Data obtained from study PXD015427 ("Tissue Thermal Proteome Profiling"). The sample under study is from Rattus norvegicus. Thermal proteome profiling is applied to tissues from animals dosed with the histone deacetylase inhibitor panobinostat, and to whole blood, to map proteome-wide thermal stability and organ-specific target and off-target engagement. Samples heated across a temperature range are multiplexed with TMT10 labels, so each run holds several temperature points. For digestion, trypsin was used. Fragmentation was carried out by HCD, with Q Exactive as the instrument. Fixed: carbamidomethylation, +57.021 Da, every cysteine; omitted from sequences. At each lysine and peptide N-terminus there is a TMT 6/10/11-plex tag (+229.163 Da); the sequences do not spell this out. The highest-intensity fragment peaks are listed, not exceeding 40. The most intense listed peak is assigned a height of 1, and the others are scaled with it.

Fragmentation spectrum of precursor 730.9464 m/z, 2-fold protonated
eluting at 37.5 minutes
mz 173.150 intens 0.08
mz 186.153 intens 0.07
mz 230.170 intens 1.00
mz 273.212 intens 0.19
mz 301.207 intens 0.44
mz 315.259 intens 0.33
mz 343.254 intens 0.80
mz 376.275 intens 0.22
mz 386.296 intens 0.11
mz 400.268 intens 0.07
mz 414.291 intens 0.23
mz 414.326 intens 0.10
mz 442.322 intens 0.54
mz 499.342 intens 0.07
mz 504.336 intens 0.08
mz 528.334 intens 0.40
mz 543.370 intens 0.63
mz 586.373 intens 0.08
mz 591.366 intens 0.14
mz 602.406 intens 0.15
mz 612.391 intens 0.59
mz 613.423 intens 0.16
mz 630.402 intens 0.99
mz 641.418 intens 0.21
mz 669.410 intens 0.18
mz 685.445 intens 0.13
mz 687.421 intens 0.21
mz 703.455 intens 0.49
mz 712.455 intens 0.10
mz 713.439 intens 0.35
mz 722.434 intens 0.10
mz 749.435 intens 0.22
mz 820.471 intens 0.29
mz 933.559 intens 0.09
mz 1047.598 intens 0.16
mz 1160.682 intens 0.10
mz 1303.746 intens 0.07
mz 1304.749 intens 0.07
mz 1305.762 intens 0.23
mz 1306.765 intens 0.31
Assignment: AINIAGTSQK
How sure: 99%
Chemical formula: C58[13C]8H115N15[15N]2O19
Share of listed intensity explained: 39%
Bond coverage: 8 of 9
Precursor neutral mass: 1459.878 Da
Assigned peaks: intact tag (230.170); a1 (273.212); b1 (301.207); y1 (376.275); a2 (386.296); b2 (414.291); y2 (504.336); b3 (528.334); y3 (591.366); a4 (613.423); b4 (641.418); b5 (712.455); parent-NH3 2+ (722.434); y5 (749.435); y6 (820.471); y7 (933.559); y8 (1047.598); y9 (1160.682)